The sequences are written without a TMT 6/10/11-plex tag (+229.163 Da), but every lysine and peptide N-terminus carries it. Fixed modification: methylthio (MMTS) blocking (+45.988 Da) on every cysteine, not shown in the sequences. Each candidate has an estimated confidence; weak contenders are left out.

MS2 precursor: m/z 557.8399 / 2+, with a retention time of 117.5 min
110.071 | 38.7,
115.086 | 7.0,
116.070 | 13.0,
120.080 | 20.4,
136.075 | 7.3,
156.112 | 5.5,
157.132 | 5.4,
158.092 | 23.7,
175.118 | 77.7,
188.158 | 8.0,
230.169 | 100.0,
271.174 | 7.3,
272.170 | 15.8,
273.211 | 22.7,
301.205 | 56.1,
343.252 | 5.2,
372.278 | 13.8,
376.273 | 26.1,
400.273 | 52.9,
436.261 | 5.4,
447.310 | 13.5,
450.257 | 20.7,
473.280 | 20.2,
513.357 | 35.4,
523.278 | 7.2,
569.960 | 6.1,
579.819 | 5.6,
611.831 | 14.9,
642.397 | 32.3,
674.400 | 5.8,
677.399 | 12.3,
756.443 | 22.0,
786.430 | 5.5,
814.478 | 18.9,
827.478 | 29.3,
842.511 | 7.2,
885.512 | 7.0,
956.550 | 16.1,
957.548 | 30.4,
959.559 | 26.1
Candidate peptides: {"AVLENALR": 0.99}
Mods: only the fixed ones | Theoretical neutral mass: 1113.6709 Da | Mass error: -5.1 ppm | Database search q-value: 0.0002 | Precursor neutral mass: 1113.665 Da | Order taken from the database: none
Assigned peaks:
- 158.092: y1-NH3
- 175.118: y1
- 230.169: cleaved tag
- 271.174: y2-NH3
- 273.211: a1
- 301.205: b1
- 372.278: a2
- 400.273: b2
- 473.280: y4
- 513.357: b3
- 642.397: b4
- 756.443: b5
- 814.478: y7
- 827.478: b6

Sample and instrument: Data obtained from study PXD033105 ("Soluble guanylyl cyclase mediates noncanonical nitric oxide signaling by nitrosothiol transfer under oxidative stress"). The study's record names Mus musculus and Rattus norvegicus. enzyme=trypsin. Instrument | Q Exactive HF.